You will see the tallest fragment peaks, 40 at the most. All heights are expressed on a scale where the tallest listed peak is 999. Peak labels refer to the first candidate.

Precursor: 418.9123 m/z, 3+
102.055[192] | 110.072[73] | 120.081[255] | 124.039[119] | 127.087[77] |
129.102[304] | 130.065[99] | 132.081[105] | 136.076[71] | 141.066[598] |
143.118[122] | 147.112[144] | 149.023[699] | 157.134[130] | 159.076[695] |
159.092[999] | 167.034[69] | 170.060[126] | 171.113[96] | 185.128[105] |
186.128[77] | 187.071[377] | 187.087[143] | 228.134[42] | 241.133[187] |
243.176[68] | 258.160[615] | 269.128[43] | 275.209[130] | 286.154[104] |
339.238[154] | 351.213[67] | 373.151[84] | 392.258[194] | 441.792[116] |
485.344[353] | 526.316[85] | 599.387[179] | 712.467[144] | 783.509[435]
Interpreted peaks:
  147.112 y1
  275.209 y2
  485.344 y4
  243.176 y4 2+
  599.387 y5
  712.467 y6
  783.509 y7
  392.258 y7 2+
  441.792 y8 2+
  187.071 b2
  373.151 b3
  129.102 y1-H2O
  526.316 y9-NH3 2+
  159.076 a2
  143.118 int(VA-CO)
  157.134 int(AL-CO)
  171.113 int(VA)
  185.128 int(AL)
  228.134 int(LN)
  258.160 int(WV-CO)
  286.154 int(WV)
  339.238 int(PLK)
  102.055 imm. E
  159.092 imm. W
Sequences that fit: {"GEWVALNPLKK": "confident, 99%"}
Chemical formula: C59H95N15O15
Calculated monoisotopic mass: 1253.7132 Da
Error: +1.5 ppm
Intensity explained: 68%
Backbone bonds with an ion: 8 of 10
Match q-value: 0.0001
Residues the ladder does not order: G1-E2, P8-L9

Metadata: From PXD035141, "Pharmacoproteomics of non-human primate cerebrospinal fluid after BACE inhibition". The sample was prepared from Macaca mulatta. Enzyme used for proteolysis: trypsin. Instrument = Q Exactive; fragmentation = HCD.